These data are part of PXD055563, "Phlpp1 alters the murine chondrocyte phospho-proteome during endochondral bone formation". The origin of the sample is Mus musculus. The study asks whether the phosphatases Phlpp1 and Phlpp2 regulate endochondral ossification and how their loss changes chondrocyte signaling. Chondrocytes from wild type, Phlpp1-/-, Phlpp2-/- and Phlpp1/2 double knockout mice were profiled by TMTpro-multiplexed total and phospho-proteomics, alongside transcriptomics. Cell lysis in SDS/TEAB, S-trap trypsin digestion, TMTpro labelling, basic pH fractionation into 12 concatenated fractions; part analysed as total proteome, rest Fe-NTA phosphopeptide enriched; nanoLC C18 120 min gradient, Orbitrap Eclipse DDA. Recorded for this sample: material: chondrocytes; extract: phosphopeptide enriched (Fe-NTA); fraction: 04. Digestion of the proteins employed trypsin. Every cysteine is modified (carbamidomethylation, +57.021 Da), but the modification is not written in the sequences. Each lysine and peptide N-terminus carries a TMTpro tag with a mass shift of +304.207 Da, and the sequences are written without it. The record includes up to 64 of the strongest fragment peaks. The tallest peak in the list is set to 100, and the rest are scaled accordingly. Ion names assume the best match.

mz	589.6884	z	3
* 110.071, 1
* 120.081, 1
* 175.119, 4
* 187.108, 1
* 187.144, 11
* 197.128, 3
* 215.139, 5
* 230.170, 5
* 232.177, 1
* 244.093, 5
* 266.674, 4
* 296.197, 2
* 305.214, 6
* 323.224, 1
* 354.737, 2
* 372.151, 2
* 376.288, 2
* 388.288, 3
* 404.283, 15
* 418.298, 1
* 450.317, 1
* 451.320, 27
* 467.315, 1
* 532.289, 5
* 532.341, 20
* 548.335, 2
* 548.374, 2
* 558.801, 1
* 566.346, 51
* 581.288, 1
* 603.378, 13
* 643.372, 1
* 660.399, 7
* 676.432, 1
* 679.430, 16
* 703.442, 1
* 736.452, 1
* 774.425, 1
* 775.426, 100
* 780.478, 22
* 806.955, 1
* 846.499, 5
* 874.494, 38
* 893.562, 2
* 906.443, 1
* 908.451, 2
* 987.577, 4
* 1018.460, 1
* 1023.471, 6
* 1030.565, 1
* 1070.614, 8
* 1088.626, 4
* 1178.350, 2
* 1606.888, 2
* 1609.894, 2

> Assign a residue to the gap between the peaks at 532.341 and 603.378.
gap=71.037; residue=alanine (A); residue mass=71.037

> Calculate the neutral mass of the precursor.
Take the m/z, subtract 1.00728, multiply what remains by 3, and you get 1766.043 Da.

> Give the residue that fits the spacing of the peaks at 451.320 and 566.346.
Gap of 115.026 observed, consistent with residue mass 115.027 for aspartate (D).

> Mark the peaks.
b5 775.426, y2 566.346, b6 874.494, y1 451.320, y4 780.478, b2 532.341, y3 679.430, b1 404.283, b3 603.378, int IT-CO 187.144, b8-H2O 1070.614, b4 660.399, tag ion 305.214, int AGD 244.093, int IT 215.139, a6 846.499, b8 1088.626, b7 987.577, int IT-H2O 197.128, y5 893.562, a1 376.288, int QAGD 372.151, y2-H2O 548.335, b4-NH3 643.372

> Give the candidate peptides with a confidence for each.
VQAGDVITIDK
Match probability: 99%

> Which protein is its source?
RuvB-like 2 (Ruvbl2, Q9WTM5), residues 187 to 197.